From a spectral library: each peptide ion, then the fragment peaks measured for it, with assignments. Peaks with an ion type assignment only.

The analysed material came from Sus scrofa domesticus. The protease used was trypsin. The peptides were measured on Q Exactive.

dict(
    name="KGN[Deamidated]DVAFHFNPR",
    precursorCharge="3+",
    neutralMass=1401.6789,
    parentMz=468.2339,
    peak_list=[(987.507, 52, "y8+"), (888.445, 294, "y7+"), (817.409, 328, "y6+"), (733.348, 121, "b7+"), (670.340, 491, "y5+"), (637.800, 108, "y11++"), (586.281, 51, "b6+"), (569.258, 58, "b6-NH3+"), (551.774, 93, "y9++"), (533.283, 780, "y4+"), (515.249, 61, "b5+"), (494.261, 84, "y8++"), (444.730, 85, "y7++"), (416.178, 65, "b4+"), (409.206, 114, "y6++"), (398.165, 57, "b4-H2O+"), (386.213, 205, "y3+"), (369.186, 83, "y3-NH3+"), (335.674, 388, "y5++"), (301.150, 72, "b3+"), (288.082, 188, "internal-GN[Deamidated]D"), (285.133, 90, "b6-NH3++"), (272.172, 213, "y2+"), (255.145, 183, "y2-NH3+"), (231.061, 69, "internal-N[Deamidated]D"), (215.102, 83, "internal-DV"), (187.107, 159, "internal-DV-CO"), (186.124, 55, "b2+"), (175.119, 276, "y1+"), (171.113, 55, "internal-VA"), (169.097, 106, "b2-NH3+"), (158.093, 58, "y1-NH3+"), (143.118, 78, "internal-VA-CO"), (120.081, 777, "imm F"), (110.072, 999, "imm H")]
)
Estimated confidence: 0.98